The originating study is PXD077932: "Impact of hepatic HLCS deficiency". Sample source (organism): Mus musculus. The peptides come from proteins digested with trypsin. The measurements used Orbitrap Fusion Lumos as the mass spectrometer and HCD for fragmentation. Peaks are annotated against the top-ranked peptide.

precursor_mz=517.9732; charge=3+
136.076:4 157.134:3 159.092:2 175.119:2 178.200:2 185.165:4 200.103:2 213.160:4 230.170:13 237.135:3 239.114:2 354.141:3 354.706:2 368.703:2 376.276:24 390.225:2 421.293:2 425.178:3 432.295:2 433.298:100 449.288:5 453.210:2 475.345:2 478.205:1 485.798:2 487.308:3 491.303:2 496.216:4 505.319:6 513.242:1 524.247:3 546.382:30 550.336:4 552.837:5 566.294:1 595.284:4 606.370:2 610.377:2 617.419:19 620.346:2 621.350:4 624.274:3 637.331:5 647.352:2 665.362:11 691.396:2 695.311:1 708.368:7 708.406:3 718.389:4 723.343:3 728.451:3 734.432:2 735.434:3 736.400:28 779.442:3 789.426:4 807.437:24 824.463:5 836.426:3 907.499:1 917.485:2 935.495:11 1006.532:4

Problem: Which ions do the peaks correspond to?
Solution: 376.276 y1, 433.298 y2, 546.382 y3, 617.419 y4, 213.160 b2, 449.288 b4, 550.336 b5, 665.362 b6, 736.400 b7, 368.703 b7^2+, 807.437 b8, 935.495 b9, 1006.532 b10, 728.451 y5-17, 647.352 b6-18, 718.389 b7-18, 789.426 b8-18, 917.485 b9-18, 185.165 a2, 421.293 a4, 708.406 a7, 779.442 a8, 907.499 a9, 200.103 internal AQ, 237.135 internal VH, 239.114 internal HT, 354.141 internal HTD, 425.178 internal HTDA, 453.210 internal VHTD, 230.170 tag ion

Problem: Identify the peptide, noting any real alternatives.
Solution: VLVHTDAAQALGK[TMT6plex]
Confidence: 99%

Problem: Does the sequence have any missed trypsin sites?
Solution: No missed cleavages.

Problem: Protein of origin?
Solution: Selenocysteine lyase (Scly, Q9JLI6), residues 216 to 228.

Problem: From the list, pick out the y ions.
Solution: y1, y2, y3 and y4.

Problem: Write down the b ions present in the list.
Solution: b2, b4, b5, b6, b7, b8, b9 and b10.